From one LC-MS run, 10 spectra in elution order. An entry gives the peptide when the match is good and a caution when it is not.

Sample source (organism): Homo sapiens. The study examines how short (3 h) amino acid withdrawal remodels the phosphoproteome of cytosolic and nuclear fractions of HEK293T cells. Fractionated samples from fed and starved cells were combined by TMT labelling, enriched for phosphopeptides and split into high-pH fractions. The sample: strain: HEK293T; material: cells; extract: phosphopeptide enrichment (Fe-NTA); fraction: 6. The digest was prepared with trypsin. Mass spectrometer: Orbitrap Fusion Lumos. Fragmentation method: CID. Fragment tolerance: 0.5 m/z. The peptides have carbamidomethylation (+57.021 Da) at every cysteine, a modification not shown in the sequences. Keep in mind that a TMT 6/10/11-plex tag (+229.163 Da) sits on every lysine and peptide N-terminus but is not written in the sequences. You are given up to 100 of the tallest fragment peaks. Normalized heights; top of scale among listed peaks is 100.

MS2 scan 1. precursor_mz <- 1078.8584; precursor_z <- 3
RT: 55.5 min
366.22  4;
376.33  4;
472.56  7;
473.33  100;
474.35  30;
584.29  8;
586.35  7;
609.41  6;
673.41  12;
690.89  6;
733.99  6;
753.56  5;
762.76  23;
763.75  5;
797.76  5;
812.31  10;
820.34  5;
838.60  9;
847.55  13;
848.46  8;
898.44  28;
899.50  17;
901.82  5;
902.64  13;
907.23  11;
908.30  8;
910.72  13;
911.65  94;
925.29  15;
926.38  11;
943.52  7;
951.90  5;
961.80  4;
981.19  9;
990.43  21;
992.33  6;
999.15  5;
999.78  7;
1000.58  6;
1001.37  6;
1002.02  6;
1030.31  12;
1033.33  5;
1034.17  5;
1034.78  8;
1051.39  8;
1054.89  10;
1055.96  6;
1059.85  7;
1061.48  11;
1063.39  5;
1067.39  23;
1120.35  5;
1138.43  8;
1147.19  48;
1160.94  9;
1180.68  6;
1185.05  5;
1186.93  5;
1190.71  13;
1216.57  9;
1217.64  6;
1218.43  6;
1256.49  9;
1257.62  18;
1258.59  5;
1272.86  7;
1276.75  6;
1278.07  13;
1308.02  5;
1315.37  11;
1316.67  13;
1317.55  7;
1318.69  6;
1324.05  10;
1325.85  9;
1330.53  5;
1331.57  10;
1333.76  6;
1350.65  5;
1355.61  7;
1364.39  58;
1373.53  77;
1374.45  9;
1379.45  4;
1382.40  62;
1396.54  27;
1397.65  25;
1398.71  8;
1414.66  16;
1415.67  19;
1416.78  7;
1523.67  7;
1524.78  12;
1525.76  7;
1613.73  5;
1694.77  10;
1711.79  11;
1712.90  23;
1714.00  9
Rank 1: TAS[+79.9663]ISSSPSEGTPTVGSYGCTPQSLPK
Confidence: 0.65
Other possibilities: T[+79.9663]ASISSSPSEGTPTVGSYGCTPQSLPK - 0.10; TASIS[+79.9663]SSPSEGTPTVGSYGCTPQSLPK - 0.10; TASISSS[+79.9663]PSEGTPTVGSYGCTPQSLPK - 0.05
These differ only in where the modification sits.
Peak identities (best match):
  376.33 y1
  473.33 y2
  586.35 y3
  673.41 y4
  898.44 y6
  999.78 y7
  1216.57 y9
  733.99 y11(2+)
  1523.67 y12
  812.31 y13(2+)
  961.80 y16(2+)
  990.43 y17(2+)
  1054.89 y18(2+)
  1333.76 y24(2+)
  943.52 b7
  1256.49 b10
  1414.66 b12
  1711.79 b15
  981.19 y17-18(2+)
  584.29 b4-98
  925.29 b7-18
  1316.67 b12-98
  1396.54 b12-18
  1613.73 b15-98
  847.55 b15-18(2+)
  474.35 y2 13C
  899.50 y6 13C
  926.38 b7-18 13C
  1317.55 b12-98 13C
  1397.65 b12-18 13C

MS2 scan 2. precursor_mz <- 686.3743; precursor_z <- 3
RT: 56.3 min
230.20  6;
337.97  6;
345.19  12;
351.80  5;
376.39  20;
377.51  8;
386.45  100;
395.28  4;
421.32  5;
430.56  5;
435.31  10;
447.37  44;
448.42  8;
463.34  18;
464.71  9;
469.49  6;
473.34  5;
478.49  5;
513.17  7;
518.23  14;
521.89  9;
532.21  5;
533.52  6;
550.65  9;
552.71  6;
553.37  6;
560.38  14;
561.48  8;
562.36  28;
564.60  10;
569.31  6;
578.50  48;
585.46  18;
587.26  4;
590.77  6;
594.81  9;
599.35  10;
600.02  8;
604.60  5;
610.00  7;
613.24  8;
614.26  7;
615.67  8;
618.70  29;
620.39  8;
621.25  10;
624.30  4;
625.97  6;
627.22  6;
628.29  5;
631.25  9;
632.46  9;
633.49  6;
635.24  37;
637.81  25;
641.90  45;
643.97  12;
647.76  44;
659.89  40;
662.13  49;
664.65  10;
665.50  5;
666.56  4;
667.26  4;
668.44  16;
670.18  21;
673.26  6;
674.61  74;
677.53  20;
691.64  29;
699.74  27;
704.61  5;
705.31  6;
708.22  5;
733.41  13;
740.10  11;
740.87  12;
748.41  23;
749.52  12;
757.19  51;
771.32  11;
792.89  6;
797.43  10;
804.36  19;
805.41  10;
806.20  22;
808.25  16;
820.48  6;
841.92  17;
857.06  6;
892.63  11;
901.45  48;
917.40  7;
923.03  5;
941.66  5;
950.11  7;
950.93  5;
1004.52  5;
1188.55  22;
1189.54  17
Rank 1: DKS[+79.9663]PSSLLEDAK
Confidence: 0.98
Mass error: -2.5 ppm | Stretches of unproven order: K2-S3, P4-S5, S6-L7
Peak identities:
  376.39 y1
  447.37 y2
  562.36 y3
  691.64 y4
  804.36 y5
  1004.52 y7
  1188.55 y9
  594.81 y9(2+)
  857.06 y11(2+)
  345.19 b1
  748.41 b9(2+)
  806.20 b10(2+)
  841.92 b11(2+)
  808.25 y11-98(2+)
  386.45 b3-98(2+)
  478.49 b5-98(2+)
  521.89 b6-98(2+)
  578.50 b7-98(2+)
  635.24 b8-98(2+)
  699.74 b9-98(2+)
  757.19 b10-98(2+)
  674.61 a2
  448.42 y2 13C
  805.41 y5 13C
  1189.54 y9 13C

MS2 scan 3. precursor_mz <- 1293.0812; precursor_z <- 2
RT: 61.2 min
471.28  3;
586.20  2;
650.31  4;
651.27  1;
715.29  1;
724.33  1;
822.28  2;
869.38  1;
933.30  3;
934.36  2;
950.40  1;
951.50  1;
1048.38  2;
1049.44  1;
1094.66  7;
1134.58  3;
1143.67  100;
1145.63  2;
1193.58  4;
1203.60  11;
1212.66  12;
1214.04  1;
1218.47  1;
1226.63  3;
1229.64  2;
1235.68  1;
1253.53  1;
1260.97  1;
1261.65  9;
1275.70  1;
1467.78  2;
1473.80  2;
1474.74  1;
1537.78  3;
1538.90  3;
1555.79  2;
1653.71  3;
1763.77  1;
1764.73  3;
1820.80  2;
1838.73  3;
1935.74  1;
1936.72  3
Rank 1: SAM[+15.9949]DSPVPASMFAPEPSS[+79.9663]PGAAR
Confidence: 0.70
Other possibilities: SAM[+15.9949]DSPVPASMFAPEPS[+79.9663]SPGAAR - 0.15
These differ only in where the modification sits.
Peak identities (best match):
  471.28 y5
  1048.38 y10
  650.31 b4
  1537.78 b13
  724.33 y8-98
  950.40 y10-98
  1653.71 y17-98
  651.27 b4 13C
  1049.44 y10 13C

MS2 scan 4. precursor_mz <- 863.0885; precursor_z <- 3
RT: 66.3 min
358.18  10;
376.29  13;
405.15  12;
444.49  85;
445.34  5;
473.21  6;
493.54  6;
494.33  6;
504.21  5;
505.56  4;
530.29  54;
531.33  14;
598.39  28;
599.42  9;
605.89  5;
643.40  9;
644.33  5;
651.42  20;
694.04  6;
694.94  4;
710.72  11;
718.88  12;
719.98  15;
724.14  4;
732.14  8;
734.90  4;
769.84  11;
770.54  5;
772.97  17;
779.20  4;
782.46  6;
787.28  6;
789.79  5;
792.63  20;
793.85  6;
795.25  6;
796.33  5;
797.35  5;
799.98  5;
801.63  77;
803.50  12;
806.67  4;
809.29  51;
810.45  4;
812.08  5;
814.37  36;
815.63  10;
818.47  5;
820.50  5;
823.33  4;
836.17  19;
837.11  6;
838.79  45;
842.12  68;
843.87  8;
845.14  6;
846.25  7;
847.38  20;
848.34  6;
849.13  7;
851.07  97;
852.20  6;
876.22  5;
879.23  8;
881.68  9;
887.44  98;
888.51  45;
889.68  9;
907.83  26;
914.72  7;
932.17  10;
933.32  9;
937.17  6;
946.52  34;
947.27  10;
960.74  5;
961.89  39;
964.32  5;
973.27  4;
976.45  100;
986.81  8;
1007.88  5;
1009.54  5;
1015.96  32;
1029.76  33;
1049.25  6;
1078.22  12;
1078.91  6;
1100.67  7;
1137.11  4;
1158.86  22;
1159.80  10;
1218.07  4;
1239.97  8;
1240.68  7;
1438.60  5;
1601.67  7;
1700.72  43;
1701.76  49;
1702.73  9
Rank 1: SS[+79.9663]PLGQNDNSEYVPM[+15.9949]LPGK
Confidence: 0.80
Peak identities:
  376.29 y1
  530.29 y3
  643.40 y4
  887.44 y6
  444.49 y6(2+)
  947.27 y15(2+)
  879.23 b6
  1438.60 b11
  719.98 b11(2+)
  1601.67 b12
  801.63 b12(2+)
  1700.72 b13
  851.07 b13(2+)
  1029.76 b16(2+)
  1078.22 b17(2+)
  358.18 y1-18
  976.45 b7-17
  710.72 b11-18(2+)
  842.12 b13-18(2+)
  531.33 y3 13C
  644.33 y4 13C
  888.51 y6 13C
  1701.76 b13 13C

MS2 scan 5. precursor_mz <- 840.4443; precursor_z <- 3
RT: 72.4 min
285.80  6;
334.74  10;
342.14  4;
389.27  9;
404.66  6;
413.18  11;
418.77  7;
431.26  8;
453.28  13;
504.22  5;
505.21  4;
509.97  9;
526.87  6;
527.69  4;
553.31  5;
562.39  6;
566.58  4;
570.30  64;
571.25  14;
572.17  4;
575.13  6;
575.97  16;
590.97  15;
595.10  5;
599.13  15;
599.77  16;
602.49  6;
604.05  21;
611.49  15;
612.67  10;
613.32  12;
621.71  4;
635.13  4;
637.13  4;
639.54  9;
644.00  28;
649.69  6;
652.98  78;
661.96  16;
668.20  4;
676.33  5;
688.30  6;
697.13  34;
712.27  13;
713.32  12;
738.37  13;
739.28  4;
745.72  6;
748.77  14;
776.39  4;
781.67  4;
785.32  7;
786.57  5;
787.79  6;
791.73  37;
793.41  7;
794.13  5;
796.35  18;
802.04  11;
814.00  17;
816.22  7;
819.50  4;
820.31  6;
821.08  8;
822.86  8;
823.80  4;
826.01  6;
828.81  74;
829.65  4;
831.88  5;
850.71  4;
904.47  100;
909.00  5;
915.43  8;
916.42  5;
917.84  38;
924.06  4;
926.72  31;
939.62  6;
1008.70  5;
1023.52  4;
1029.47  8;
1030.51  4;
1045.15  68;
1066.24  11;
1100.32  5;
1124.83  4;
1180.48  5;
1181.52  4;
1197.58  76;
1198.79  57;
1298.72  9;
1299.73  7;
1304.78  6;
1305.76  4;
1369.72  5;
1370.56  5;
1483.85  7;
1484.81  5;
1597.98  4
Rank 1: TRT[+79.9663]PASINATPANINLADLTR
Confidence: 0.80
Other possibilities: T[+79.9663]RTPASINATPANINLADLTR - 0.10; TRTPAS[+79.9663]INATPANINLADLTR - 0.10
These differ only in where the modification sits.
Peak identities (best match):
  389.27 y3
  504.22 y4
  688.30 y6
  915.43 y8
  1029.47 y9
  1197.58 y11
  599.77 y11(2+)
  1298.72 y12
  1369.72 y13
  1483.85 y14
  926.72 y18(2+)
  668.20 b3
  575.97 b8(2+)
  611.49 b9(2+)
  661.96 b10(2+)
  1066.24 b18(2+)
  570.30 b3-98
  285.80 b3-98(2+)
  738.37 b5-98
  413.18 b6-98(2+)
  526.87 b8-98(2+)
  562.39 b9-98(2+)
  613.32 b10-98(2+)
  652.98 b10-18(2+)
  697.13 b12-98(2+)
  924.06 b16-98(2+)
  571.25 b3-98 13C
  739.28 b5-98 13C
  1030.51 y9 13C
  1299.73 y12 13C
  1370.56 y13 13C
  1484.81 y14 13C

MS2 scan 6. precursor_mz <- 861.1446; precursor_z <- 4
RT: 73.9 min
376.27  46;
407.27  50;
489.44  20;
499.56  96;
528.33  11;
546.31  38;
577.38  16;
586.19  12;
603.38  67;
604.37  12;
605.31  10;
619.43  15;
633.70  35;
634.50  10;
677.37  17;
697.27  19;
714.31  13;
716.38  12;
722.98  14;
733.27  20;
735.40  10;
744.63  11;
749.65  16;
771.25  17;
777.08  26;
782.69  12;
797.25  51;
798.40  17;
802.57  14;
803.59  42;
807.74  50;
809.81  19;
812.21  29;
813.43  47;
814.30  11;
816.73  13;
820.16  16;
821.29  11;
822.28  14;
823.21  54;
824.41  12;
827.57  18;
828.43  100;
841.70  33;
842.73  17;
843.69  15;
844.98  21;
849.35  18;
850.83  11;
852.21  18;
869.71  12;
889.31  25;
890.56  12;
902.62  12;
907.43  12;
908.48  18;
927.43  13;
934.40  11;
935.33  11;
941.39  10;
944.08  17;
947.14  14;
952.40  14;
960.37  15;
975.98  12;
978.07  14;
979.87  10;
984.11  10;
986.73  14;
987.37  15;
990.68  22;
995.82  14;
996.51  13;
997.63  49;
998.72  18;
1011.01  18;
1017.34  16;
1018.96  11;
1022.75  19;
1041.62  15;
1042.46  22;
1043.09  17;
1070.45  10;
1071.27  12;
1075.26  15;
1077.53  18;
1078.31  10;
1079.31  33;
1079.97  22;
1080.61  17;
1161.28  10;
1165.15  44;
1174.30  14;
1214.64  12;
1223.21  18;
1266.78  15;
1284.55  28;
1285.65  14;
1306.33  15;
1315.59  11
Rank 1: M[+15.9949]QNNSS[+79.9663]PSIS[+79.9663]PNTSFTSDGSPSPLGGIK
Confidence: 0.35
Other possibilities: M[+15.9949]QNNSSPS[+79.9663]IS[+79.9663]PNTSFTSDGSPSPLGGIK - 0.15; M[+15.9949]QNNSS[+79.9663]PS[+79.9663]ISPNTSFTSDGSPSPLGGIK - 0.10; M[+15.9949]QNNS[+79.9663]SPSIS[+79.9663]PNTSFTSDGSPSPLGGIK - 0.10
These differ only in where the modification sits.
Peak identities (best match):
  376.27 y1
  489.44 y2
  546.31 y3
  603.38 y4
  716.38 y5
  813.43 y6
  407.27 y6(2+)
  997.63 y8
  499.56 y8(2+)
  890.56 y16(2+)
  1079.31 y19(2+)
  733.27 b4
  987.37 b6
  1284.55 b9
  528.33 y3-18
  604.37 y4 13C
  814.30 y6 13C
  998.72 y8 13C
  1285.65 b9 13C

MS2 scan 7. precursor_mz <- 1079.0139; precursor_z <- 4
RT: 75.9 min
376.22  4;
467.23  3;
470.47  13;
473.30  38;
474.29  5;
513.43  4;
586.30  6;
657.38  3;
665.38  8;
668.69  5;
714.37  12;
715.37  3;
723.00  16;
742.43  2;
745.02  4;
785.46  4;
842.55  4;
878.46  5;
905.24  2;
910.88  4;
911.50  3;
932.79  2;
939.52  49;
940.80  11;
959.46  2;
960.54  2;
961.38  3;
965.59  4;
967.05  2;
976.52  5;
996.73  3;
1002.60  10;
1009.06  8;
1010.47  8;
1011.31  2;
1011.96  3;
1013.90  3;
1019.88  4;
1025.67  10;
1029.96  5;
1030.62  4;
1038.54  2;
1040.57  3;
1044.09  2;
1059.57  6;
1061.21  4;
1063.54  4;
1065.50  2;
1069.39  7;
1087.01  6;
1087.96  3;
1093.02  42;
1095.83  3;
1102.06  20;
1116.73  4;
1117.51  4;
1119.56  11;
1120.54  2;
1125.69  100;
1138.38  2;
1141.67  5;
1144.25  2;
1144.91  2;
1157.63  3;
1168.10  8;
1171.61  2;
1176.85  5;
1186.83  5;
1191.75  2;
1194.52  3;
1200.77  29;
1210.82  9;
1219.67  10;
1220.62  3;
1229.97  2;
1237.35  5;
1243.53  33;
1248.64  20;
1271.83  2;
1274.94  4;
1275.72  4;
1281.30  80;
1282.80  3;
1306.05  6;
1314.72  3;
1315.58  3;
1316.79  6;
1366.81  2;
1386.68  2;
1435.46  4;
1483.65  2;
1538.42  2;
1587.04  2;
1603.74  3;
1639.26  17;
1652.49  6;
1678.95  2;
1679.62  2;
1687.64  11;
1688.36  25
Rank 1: APDTNKEDDSKDNDSES[+79.9663]DYMFMAPGAGAIPK
Confidence: 0.40
Other possibilities: APDTNKEDDSKDNDS[+79.9663]ESDYMFMAPGAGAIPK - 0.30; APDTNKEDDSKDNDSESDY[+79.9663]MFMAPGAGAIPK - 0.25
These differ only in where the modification sits.
Peak identities (best match):
  376.22 y1
  473.30 y2
  657.38 y4
  714.37 y5
  785.46 y6
  842.55 y7
  939.52 y8
  470.47 y8(2+)
  1010.47 y9
  1141.67 y10
  665.38 b8(2+)
  723.00 b9(2+)
  1002.60 b12(2+)
  1009.06 b20(3+)
  1102.06 b22(3+)
  1125.69 b23(3+)
  1200.77 b26(3+)
  1219.67 b27(3+)
  1243.53 b28(3+)
  1281.30 b29(3+)
  1025.67 b21-98(3+)
  1093.02 b23-98(3+)
  1168.10 b26-98(3+)
  1210.82 b28-98(3+)
  1687.64 b23(2+) or b24-98(2+)
  474.29 y2 13C
  715.37 y5 13C
  1011.31 y9 13C

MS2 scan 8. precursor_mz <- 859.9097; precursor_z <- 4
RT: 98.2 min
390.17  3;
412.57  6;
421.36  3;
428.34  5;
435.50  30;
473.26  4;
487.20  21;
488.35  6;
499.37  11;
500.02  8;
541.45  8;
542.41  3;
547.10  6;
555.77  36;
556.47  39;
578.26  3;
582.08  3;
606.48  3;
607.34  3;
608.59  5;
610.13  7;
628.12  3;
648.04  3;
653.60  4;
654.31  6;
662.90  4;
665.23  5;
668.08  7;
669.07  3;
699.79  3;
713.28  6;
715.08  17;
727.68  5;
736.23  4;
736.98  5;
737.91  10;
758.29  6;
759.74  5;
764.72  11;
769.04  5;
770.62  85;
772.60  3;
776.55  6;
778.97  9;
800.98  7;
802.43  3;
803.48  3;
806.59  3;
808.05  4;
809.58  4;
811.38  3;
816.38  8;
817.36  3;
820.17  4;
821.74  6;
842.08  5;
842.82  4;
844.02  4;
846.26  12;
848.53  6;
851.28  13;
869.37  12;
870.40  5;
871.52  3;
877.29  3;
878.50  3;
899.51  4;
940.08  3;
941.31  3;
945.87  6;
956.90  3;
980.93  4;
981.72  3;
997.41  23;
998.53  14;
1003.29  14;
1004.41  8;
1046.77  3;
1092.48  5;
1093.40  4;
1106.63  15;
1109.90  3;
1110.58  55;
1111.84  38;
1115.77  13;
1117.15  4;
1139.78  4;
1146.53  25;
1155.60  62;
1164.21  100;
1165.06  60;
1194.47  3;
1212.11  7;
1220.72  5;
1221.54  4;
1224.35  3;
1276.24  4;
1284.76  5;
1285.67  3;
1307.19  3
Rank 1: VVLGDGVQLPPGDYSTT[+79.9663]PGGTLFSTT[+79.9663]PGGTR
Confidence: 0.50
Other possibilities: VVLGDGVQLPPGDYS[+79.9663]TTPGGTLFSTT[+79.9663]PGGTR - 0.15; VVLGDGVQLPPGDYST[+79.9663]TPGGTLFSTT[+79.9663]PGGTR - 0.15; VVLGDGVQLPPGDYSTT[+79.9663]PGGTLFST[+79.9663]TPGGTR - 0.05
These differ only in where the modification sits.
Peak identities (best match):
  390.17 y4
  487.20 y5
  1003.29 y9
  715.08 y14(2+)
  1115.77 y21(2+)
  1164.21 y22(2+)
  713.28 b5
  869.37 b7
  997.41 b8
  499.37 b8(2+)
  555.77 b9(2+)
  758.29 y8-98
  1111.84 b21-98(2+)
  1110.58 b9 or b20(2+)
  488.35 y5 13C
  870.40 b7 13C
  998.53 b8 13C

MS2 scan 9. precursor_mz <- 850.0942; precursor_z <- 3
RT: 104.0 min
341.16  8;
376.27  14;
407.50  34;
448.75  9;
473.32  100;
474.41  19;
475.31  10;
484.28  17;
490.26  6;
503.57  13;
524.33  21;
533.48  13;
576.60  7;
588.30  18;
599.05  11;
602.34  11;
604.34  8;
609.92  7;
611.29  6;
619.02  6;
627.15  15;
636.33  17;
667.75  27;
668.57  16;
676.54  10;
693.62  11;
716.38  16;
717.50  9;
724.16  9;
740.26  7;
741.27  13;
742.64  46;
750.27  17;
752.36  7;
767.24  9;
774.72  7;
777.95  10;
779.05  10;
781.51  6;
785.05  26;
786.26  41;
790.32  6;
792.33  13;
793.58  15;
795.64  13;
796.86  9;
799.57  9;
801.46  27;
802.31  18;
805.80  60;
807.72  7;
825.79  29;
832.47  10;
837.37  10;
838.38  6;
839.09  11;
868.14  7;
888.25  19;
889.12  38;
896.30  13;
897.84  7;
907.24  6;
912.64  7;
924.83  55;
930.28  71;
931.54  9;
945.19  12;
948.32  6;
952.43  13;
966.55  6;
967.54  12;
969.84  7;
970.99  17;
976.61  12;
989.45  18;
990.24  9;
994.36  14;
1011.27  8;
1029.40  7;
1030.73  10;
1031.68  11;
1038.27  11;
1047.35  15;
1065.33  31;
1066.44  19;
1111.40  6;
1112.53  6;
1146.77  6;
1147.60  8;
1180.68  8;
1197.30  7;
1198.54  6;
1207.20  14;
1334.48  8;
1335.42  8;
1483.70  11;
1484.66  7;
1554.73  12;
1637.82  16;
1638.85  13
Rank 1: ILES[+79.9663]ITVSSLMAT[+79.9663]PQDPK
Confidence: 0.70
Other possibilities: ILESITVS[+79.9663]SLMAT[+79.9663]PQDPK - 0.15; ILESITVSS[+79.9663]LMAT[+79.9663]PQDPK - 0.05; ILESIT[+79.9663]VSSLMAT[+79.9663]PQDPK - 0.05
These differ only in where the modification sits.
Peak identities (best match):
  376.27 y1
  473.32 y2
  588.30 y3
  716.38 y4
  407.50 y5(2+)
  994.36 y6
  1065.33 y7
  792.33 y12(2+)
  752.36 b4
  966.55 b6
  1554.73 b12
  777.95 b12(2+)
  896.30 y6-98
  793.58 y13-98(2+)
  767.24 b5-98
  948.32 b6-18
  611.29 b9-18(2+)
  667.75 b10-18(2+)
  1637.82 b13-98
  989.45 b16-98(2+)
  1029.40 b16-18(2+)
  837.37 a5
  533.48 y7(2+) or b7(2+)
  693.62 b11-98(2+) or y11-98(2+)
  742.64 b11(2+) or y11(2+)
  967.54 b7-98 or y7-98
  1483.70 b11 or y11
  474.41 y2 13C
  717.50 y4 13C
  1066.44 y7 13C
  1638.85 b13-98 13C

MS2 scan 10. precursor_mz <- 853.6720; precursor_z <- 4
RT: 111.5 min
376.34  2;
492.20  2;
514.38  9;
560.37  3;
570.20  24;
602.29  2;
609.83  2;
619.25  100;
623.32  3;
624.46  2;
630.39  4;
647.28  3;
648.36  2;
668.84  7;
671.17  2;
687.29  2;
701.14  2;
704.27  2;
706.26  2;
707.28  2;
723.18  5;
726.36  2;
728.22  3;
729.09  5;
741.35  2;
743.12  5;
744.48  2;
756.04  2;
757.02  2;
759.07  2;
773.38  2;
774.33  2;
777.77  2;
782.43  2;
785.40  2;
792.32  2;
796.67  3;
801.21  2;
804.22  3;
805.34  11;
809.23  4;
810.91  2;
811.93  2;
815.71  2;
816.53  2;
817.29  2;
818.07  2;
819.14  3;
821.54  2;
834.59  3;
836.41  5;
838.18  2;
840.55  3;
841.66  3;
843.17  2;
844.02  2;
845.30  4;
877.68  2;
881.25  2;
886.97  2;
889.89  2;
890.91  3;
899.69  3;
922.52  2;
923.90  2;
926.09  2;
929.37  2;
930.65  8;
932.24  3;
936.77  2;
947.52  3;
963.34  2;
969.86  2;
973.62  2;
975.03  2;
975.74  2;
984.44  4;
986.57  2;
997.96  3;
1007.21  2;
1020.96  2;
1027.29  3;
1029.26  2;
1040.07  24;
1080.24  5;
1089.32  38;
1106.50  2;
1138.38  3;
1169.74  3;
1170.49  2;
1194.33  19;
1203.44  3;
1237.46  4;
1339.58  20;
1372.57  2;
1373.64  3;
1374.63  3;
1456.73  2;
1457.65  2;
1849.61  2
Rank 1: EAEALLQSMGLTPES[+79.9663]PIVPPPMS[+79.9663]PSSK
Confidence: 0.40
Other possibilities: EAEALLQSMGLT[+79.9663]PESPIVPPPMS[+79.9663]PSSK - 0.30; EAEALLQS[+79.9663]MGLTPESPIVPPPMS[+79.9663]PSSK - 0.15
These differ only in where the modification sits.
Peak identities (best match):
  376.34 y1
  647.28 y4
  773.38 y12(2+)
  984.44 b7
  1372.57 b11
  1138.38 y9-98
  1237.46 y10-98
  570.20 y8(2+) or y9-98(2+)
  619.25 y10-98(2+) or y9(2+)